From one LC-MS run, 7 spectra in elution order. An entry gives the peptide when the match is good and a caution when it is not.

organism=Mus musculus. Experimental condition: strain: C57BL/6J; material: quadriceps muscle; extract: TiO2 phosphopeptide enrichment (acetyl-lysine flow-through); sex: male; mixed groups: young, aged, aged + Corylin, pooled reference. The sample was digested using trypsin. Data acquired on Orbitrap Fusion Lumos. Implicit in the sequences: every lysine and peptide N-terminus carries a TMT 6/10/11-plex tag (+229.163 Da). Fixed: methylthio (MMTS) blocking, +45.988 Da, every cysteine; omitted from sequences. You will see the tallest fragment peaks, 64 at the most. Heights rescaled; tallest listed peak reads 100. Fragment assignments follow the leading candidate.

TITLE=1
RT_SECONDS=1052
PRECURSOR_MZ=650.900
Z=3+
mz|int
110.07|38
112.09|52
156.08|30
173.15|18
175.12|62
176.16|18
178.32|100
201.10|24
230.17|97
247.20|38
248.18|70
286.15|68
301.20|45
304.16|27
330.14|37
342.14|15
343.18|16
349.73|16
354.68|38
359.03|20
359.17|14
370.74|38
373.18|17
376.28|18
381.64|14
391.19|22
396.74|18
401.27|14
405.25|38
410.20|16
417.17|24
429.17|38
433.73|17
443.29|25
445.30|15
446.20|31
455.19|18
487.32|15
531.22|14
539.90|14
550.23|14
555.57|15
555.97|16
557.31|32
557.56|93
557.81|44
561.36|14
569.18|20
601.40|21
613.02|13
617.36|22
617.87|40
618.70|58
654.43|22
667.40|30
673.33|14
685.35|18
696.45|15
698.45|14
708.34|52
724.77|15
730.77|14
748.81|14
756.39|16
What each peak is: nothing assigned
Plausible peptides: not identified

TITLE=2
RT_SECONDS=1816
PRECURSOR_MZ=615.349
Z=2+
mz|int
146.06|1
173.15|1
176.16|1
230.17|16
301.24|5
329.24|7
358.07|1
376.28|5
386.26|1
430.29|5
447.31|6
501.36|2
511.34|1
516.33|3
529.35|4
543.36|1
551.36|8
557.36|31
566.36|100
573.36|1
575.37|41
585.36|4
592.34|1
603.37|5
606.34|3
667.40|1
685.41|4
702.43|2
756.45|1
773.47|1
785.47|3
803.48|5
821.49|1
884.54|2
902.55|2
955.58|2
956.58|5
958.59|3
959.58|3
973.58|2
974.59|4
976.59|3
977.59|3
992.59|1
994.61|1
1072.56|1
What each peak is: 566.36 precursor-H3PO4++; 230.17 whole tag; 329.24 b1; 447.31 y2; 803.48 y6-H3PO4; 376.28 y1; 301.24 a1; 430.29 b2; 603.37 y4-H3PO4; 529.35 b3; 685.41 b5-H3PO4; 606.34 precursor-H2O++; 516.33 y3-H3PO4; 702.43 y5-H3PO4; 501.36 a3; 756.45 b6-H3PO4; 511.34 b3-H2O
Plausible peptides:
  VTVSS[Phospho]AK | 65%
  VTVS[Phospho]SAK | 10%

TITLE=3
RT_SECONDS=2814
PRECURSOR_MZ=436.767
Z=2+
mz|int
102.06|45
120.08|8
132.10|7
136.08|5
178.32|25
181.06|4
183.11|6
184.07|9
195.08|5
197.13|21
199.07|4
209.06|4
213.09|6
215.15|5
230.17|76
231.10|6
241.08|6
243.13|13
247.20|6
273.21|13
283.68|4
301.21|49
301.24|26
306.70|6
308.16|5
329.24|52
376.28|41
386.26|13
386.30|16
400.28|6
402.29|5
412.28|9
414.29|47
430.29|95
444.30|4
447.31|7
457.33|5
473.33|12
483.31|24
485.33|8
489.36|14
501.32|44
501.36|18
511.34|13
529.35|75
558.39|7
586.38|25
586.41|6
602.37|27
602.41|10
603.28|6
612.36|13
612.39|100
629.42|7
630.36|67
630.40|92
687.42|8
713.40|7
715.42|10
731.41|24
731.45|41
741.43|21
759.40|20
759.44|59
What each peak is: nothing assigned
Plausible peptides: unassigned

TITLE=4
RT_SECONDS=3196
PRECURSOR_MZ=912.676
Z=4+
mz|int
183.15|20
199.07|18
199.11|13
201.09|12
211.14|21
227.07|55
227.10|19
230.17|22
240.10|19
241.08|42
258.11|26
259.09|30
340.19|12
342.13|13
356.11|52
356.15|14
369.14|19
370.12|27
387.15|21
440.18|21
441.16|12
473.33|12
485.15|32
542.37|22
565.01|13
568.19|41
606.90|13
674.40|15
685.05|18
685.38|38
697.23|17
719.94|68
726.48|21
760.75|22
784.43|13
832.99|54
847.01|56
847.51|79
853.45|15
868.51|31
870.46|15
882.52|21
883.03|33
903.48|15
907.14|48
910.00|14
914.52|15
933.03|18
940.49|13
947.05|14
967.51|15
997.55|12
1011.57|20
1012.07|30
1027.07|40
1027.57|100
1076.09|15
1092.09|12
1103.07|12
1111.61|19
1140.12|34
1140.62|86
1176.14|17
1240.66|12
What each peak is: nothing assigned
Plausible peptides: unknown

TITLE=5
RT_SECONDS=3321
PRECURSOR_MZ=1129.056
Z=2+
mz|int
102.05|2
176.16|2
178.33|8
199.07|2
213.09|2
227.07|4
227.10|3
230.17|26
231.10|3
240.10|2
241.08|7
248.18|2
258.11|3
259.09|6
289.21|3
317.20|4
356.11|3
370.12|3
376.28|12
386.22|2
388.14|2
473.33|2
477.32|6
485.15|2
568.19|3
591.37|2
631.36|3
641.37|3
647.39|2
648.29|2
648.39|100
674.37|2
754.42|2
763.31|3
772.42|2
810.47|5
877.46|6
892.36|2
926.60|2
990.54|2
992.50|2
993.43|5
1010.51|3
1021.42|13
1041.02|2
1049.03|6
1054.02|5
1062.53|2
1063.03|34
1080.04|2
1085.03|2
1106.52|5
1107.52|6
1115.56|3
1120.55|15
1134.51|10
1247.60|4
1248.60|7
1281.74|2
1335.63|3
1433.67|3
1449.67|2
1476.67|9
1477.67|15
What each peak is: nothing assigned
Plausible peptides: no peptide assigned

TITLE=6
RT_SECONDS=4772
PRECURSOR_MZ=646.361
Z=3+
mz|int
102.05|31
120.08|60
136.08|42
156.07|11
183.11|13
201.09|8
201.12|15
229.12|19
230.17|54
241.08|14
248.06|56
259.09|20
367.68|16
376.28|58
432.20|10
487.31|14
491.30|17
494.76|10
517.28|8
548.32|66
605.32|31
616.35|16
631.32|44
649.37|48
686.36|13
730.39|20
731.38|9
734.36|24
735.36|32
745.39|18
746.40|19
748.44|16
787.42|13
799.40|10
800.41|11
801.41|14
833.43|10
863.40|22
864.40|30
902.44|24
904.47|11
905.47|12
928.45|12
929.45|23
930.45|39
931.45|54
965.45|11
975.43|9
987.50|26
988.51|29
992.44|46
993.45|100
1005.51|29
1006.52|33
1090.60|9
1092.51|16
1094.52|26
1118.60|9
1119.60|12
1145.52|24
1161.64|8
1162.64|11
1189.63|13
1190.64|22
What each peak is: nothing assigned
Plausible peptides: no reliable match

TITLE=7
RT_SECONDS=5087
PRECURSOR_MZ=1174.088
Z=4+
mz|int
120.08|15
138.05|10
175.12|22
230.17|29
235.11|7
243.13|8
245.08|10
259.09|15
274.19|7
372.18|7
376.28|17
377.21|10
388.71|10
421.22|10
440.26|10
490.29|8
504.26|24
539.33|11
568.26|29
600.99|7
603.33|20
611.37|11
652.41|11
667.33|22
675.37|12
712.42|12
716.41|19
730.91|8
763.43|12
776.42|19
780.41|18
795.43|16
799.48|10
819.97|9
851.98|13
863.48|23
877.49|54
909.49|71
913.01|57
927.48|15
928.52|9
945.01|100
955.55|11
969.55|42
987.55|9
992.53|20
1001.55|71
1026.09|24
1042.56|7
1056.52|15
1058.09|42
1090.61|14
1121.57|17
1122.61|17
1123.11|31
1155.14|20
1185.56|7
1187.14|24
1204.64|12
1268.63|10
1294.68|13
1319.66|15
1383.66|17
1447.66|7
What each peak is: nothing assigned
Plausible peptides: not identified